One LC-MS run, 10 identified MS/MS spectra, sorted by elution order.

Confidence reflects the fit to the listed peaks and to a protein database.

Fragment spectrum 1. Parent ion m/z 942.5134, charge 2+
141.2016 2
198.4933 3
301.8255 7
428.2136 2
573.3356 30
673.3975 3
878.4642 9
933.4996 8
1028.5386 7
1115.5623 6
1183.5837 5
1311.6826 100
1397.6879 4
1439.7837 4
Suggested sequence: KTSQKPVSPEEGEALRK
Conf.: fairly high
Identified fragments:
428.2136 b4-NH3
573.3356 b5
673.3975 y6
878.4642 y16^2+
933.4996 prec-H2O^2+
1028.5386 y9
1115.5623 y10
1311.6826 y12
1397.6879 b13
1439.7837 y13

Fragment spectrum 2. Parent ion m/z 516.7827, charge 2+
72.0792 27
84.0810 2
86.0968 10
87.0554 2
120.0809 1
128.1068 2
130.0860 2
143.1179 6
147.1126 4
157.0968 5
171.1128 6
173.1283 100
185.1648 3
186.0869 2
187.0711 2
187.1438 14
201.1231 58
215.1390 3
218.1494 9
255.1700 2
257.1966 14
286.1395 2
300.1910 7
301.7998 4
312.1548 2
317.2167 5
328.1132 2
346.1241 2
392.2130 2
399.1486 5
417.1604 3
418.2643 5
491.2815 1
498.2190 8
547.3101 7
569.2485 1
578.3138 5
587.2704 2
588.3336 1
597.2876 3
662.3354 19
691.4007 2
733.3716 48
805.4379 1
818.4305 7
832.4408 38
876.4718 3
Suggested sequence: SLVADETVAK
Conf.: high
Identified fragments:
72.0792 V immonium
84.0810 K-NH3 immonium
86.0968 L/I immonium
130.0860 y1-NH3
143.1179 internal-VA-CO
147.1126 y1
171.1128 internal-VA
173.1283 a2
187.0711 internal-AD
201.1231 b2
218.1494 y2
286.1395 internal-VAD
300.1910 b3
317.2167 y3
328.1132 internal-DET-H2O
346.1241 internal-DET
417.1604 internal-ADET
418.2643 y4
547.3101 y5
597.2876 b6-H2O
662.3354 y6
733.3716 y7
832.4408 y8
Looks chimeric with: GVANLSVSASK, charge 2, m/z 516.79; its peaks: b2 157.0968, y4 392.2130, y5 491.2815, y6 578.3138, y7 691.4007, y8 805.4379, y9 876.4718

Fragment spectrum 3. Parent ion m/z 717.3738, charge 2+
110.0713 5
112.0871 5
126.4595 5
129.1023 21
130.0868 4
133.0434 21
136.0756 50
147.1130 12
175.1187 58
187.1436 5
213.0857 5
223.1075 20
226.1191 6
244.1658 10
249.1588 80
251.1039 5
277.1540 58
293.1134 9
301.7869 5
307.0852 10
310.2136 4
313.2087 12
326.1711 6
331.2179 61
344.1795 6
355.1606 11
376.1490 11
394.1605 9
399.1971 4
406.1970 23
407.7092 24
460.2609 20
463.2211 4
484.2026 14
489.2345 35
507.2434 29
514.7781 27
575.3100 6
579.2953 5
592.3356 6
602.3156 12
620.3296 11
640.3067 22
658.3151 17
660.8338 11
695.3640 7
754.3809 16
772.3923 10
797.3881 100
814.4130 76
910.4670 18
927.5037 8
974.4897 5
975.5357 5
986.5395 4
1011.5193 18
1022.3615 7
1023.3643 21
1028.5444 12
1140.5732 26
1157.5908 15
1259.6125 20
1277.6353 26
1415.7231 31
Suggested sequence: LYETLPQEERR
Conf.: high
Identified fragments:
112.0871 R-NH3 immonium
136.0756 Y immonium
175.1187 y1
226.1191 internal-PQ
249.1588 a2
277.1540 b2
293.1134 internal-YE
313.2087 y2-H2O
326.1711 internal-ETL-H2O
331.2179 y2
344.1795 internal-ETL
355.1606 internal-PQE
376.1490 internal-YET-H2O
394.1605 internal-YET
399.1971 y6-NH3^2+
406.1970 b3
407.7092 y6^2+
460.2609 y3
484.2026 internal-PQEE
489.2345 b4-H2O
507.2434 b4
514.7781 y8^2+
579.2953 y9^2+
592.3356 a5
602.3156 b5-H2O
620.3296 b5
640.3067 internal-PQEER
660.8338 y10^2+
797.3881 y6-NH3
814.4130 y6
910.4670 y7-NH3
927.5037 y7
974.4897 b8
1011.5193 y8-NH3
1028.5444 y8
1140.5732 y9-NH3
1157.5908 y9
1259.6125 b10

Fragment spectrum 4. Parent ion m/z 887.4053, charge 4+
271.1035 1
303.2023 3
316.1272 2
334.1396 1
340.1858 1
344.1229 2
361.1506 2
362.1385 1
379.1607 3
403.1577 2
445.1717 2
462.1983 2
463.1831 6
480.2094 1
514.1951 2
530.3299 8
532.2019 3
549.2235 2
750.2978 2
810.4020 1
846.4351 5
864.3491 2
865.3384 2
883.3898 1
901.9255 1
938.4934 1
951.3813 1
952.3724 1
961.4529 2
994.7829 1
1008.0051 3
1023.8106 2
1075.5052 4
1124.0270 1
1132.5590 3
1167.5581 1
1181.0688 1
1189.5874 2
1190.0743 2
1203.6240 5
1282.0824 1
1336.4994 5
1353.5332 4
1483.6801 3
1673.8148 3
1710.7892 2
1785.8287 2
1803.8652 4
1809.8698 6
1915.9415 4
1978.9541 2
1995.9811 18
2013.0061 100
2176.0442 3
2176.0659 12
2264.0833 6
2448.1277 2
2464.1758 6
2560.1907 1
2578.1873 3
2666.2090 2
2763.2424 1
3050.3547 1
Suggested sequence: QSYTSSNNSNSNSYPLENNNKKNDSNDGGLVGK
Conf.: fairly high
Identified fragments:
303.2023 y3
316.1272 internal-SNN
340.1858 internal-PLE
344.1229 internal-NDGG
361.1506 b3-H2O
362.1385 b3-NH3
379.1607 b3
403.1577 internal-SSNN
462.1983 b4-H2O
463.1831 b4-NH3
480.2094 b4
530.3299 y6
549.2235 b5-H2O
750.2978 b7-H2O
846.4351 y9
864.3491 b8-H2O
865.3384 b8-NH3
901.9255 y17^2+
951.3813 b9-H2O
952.3724 b9-NH3
961.4529 y10
1075.5052 y11
1353.5332 b13-H2O
1673.8148 y16
1785.8287 y17-NH3
1915.9415 y18
1995.9811 y19-NH3
2013.0061 y19
2176.0659 y20
2464.1758 y23
2560.1907 y24-H2O
2578.1873 y24
3050.3547 y29-NH3

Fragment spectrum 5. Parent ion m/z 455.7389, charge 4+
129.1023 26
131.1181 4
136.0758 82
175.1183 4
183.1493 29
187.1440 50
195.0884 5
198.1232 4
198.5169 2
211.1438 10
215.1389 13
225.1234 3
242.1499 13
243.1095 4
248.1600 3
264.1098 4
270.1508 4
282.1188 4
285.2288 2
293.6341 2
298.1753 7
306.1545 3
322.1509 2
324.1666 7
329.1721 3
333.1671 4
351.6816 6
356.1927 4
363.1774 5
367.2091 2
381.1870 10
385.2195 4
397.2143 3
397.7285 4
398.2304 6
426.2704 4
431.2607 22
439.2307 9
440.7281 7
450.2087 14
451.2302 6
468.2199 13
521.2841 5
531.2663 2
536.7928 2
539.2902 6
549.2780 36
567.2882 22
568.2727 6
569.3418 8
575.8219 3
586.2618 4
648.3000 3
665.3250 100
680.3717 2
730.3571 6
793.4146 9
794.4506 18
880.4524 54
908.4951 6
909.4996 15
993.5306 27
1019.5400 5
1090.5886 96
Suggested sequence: SVHGSVYPLSKPEYTR
Conf.: high
Identified fragments:
136.0758 Y immonium
175.1183 y1
183.1493 internal-PL-CO
195.0884 internal-HG
211.1438 internal-PL
264.1098 internal-HGS-H2O
282.1188 internal-HGS
298.1753 internal-PLS
306.1545 b3-H2O
324.1666 b3
333.1671 y5^2+
363.1774 b4-H2O
381.1870 b4
397.2143 y6^2+
426.2704 internal-PLSK
439.2307 y3
440.7281 y7^2+
450.2087 b5-H2O
451.2302 prec-H2O^4+
468.2199 b5
536.7928 y9-H2O^2+
539.2902 a6
549.2780 b15^3+
567.2882 b6
568.2727 y4
648.3000 y5-NH3
665.3250 y5
730.3571 b7
793.4146 y6
880.4524 y7
993.5306 y8
1090.5886 y9

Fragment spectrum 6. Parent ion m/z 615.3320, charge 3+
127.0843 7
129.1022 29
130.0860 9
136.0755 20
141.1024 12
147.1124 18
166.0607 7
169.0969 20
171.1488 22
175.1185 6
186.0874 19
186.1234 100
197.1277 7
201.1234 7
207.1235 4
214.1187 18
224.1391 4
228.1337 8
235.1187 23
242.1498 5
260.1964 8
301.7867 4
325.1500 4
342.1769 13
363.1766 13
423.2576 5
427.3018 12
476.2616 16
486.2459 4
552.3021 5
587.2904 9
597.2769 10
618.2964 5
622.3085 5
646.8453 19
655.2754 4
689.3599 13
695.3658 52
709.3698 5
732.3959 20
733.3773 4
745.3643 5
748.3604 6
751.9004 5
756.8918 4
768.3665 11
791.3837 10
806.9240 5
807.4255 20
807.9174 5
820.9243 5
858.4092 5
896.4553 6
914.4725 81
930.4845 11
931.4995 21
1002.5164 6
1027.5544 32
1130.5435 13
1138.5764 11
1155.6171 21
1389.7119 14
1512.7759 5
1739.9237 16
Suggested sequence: NVQLPHQLPQHEYLK
Conf.: high
Identified fragments:
129.1022 y1-H2O
130.0860 y1-NH3
136.0755 Y immonium
147.1124 y1
186.1234 a2
207.1235 internal-PH-CO
214.1187 b2
228.1337 internal-VQ
235.1187 internal-PH
242.1498 internal-QL
260.1964 y2
325.1500 b3-NH3
342.1769 b3
363.1766 internal-PHQ
423.2576 y3
476.2616 internal-QLPH
552.3021 y4
646.8453 b11^2+
689.3599 b6
695.3658 y11^2+
751.9004 y12^2+
768.3665 internal-PQHEYL
806.9240 y13-H2O^2+
807.4255 y13-NH3^2+
896.4553 y7-H2O
914.4725 y7
1027.5544 b9
1138.5764 y9-NH3
1155.6171 b10
1389.7119 y11

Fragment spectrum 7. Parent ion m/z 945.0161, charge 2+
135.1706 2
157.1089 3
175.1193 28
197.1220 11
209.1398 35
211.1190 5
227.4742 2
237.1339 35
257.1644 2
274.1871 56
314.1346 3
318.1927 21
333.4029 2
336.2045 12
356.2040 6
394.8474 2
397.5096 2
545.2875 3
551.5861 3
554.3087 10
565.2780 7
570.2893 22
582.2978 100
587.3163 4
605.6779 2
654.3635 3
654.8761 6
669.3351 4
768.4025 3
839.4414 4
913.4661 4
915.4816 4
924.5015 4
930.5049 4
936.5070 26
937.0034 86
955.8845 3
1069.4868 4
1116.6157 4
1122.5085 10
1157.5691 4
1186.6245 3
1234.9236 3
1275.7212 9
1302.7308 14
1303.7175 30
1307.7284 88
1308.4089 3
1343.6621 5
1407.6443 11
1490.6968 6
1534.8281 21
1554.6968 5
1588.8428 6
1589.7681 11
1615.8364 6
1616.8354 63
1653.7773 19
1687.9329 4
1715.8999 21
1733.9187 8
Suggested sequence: RAQPEPPVVAASVPSEVR
Conf.: fairly high
Identified fragments:
157.1089 y1-H2O
175.1193 y1
211.1190 b2-NH3
257.1644 y2-NH3
274.1871 y2
314.1346 internal-PSE
356.2040 b3
565.2780 b5-NH3
570.2893 y5-NH3
582.2978 b5
587.3163 y5
654.3635 y13^2+
915.4816 y9
936.5070 prec-NH3^2+
1116.6157 b11
1186.6245 b12-NH3
1302.7308 b13
1307.7284 y13
1615.8364 b16
1715.8999 y17-NH3
Looks chimeric with: HVVFGEVADDQSM(+15.99)NVVK, charge 2, m/z 945.46; its peaks: b2 237.1339, b3 336.2045, b6 669.3351, b7 768.4025, b8 839.4414, b10 1069.4868, y10 1122.5085, y13 1407.6443, y15 1653.7773

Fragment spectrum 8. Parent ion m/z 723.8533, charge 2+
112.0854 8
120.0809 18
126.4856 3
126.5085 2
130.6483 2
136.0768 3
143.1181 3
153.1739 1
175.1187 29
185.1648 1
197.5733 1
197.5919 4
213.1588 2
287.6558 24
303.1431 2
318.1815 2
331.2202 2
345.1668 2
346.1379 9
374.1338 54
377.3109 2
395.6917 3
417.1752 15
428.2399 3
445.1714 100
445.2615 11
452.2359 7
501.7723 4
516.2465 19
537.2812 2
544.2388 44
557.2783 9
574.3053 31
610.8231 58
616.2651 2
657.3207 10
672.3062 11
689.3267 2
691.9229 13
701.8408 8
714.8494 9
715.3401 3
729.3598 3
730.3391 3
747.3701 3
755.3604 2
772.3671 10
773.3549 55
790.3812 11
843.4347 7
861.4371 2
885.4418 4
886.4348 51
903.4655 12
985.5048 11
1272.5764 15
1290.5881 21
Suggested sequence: (-17.03)-QDFAVITDENRR
Conf.: high
Identified fragments:
112.0854 R-NH3 immonium
120.0809 F immonium
175.1187 y1
185.1648 internal-VI-CO
213.1588 internal-VI
318.1815 internal-FAV
331.2202 y2
346.1379 a3
374.1338 b3
395.6917 y6^2+
417.1752 a4
428.2399 y3-NH3
445.1714 b4
445.2615 y3
452.2359 y7^2+
501.7723 y8^2+
516.2465 a5
537.2812 y9^2+
544.2388 b5
557.2783 y4-NH3
574.3053 y4
610.8231 y10^2+
657.3207 b6
672.3062 y5-NH3
689.3267 y5
714.8494 prec-H2O^2+
715.3401 prec-NH3^2+
772.3671 y6-H2O
773.3549 y6-NH3
790.3812 y6
885.4418 y7-H2O
886.4348 y7-NH3
903.4655 y7
985.5048 y8-NH3
1272.5764 b11

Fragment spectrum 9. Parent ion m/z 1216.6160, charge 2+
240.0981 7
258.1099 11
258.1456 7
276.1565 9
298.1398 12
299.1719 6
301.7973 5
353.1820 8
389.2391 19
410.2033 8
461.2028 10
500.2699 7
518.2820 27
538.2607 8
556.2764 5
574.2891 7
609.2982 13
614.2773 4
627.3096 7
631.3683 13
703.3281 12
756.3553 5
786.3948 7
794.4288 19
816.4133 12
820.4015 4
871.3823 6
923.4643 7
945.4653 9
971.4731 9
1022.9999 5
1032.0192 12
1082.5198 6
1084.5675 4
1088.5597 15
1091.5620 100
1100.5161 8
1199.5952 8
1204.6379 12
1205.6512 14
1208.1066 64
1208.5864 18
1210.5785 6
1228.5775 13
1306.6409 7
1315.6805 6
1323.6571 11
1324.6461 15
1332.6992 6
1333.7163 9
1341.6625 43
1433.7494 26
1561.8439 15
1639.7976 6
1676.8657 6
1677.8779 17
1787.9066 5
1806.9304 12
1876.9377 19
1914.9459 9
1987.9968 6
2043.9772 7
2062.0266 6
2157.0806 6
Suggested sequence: EQLGQAEDKTQLPAEYIELEK
Conf.: high
Identified fragments:
240.0981 b2-H2O
258.1099 b2
258.1456 y2-H2O
276.1565 y2
298.1398 internal-PAE
299.1719 internal-QLG
353.1820 b3-H2O
389.2391 y3
410.2033 b4-H2O
461.2028 internal-PAEY
500.2699 y4-H2O
518.2820 y4
538.2607 b5-H2O
556.2764 b5
574.2891 internal-PAEYI
609.2982 b6-H2O
627.3096 b6
631.3683 y5
703.3281 internal-PAEYIE
756.3553 b7
794.4288 y6
871.3823 b8
923.4643 y7
1022.9999 y18-NH3^2+
1082.5198 b10-H2O
1091.5620 y9
1100.5161 b10
1204.6379 y10
1205.6512 y10 isotope
1208.1066 prec-NH3^2+
1210.5785 b11-H2O
1228.5775 b11
1315.6805 y11-NH3
1323.6571 b12-H2O
1324.6461 b12-NH3
1332.6992 y11
1341.6625 b12
1433.7494 y12
1561.8439 y13
1676.8657 y14
1787.9066 y15-H2O
1876.9377 y16
1914.9459 b17
1987.9968 y17-NH3
2043.9772 b18
2062.0266 y18
2157.0806 b19

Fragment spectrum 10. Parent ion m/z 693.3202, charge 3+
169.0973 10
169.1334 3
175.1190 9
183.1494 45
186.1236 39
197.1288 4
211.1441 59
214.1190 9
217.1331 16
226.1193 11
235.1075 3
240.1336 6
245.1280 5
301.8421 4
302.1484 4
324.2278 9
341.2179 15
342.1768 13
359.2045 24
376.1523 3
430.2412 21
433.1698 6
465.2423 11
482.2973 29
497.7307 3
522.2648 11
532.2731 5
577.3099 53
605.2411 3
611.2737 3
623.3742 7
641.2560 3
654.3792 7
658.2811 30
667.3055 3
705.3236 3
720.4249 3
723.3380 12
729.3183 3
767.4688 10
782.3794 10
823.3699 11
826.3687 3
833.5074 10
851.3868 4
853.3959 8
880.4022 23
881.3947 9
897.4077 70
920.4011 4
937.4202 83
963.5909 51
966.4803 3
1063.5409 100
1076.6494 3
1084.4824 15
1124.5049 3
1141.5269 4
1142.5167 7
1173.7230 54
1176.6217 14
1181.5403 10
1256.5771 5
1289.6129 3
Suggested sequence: APAPQGPYDPFGGMDFAPSR
Conf.: high
Identified fragments:
169.0973 b2
175.1190 y1
240.1336 b3
245.1280 y2-NH3
302.1484 internal-PFG
342.1768 y3-NH3
359.2045 y3
376.1523 internal-PYD
430.2412 y4
433.1698 internal-GPYD
465.2423 b5
522.2648 b6
577.3099 y5
605.2411 internal-PFGGMD
658.2811 internal-PQGPYD
782.3794 b8
823.3699 y7
880.4022 y8
897.4077 b9
920.4011 y9-NH3
937.4202 y9
1084.4824 y10
1124.5049 b11-NH3
1141.5269 b11
1181.5403 y11

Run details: Organism of origin: Sordaria macrospora. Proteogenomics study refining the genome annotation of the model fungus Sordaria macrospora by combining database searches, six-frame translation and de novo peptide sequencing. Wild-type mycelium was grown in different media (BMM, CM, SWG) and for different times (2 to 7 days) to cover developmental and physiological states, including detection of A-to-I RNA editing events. Mycelium ground in liquid nitrogen, buffer extraction, ethanol precipitation, trypsin or GluC digestion; fractionated peptides on Ultimate 3000 nanoLC with Q Exactive HF, or unfractionated on Orbitrap Fusion Lumos for label-free quantification and PRM; PEAKS searches. Recorded for this sample: strain: R19027 (wild type); genotype: wild type; genome: PRJNA391581; material: mycelium; time: 7 days; medium: BMM liquid medium; method: trypsin digestion, pH 8. enzyme=trypsin.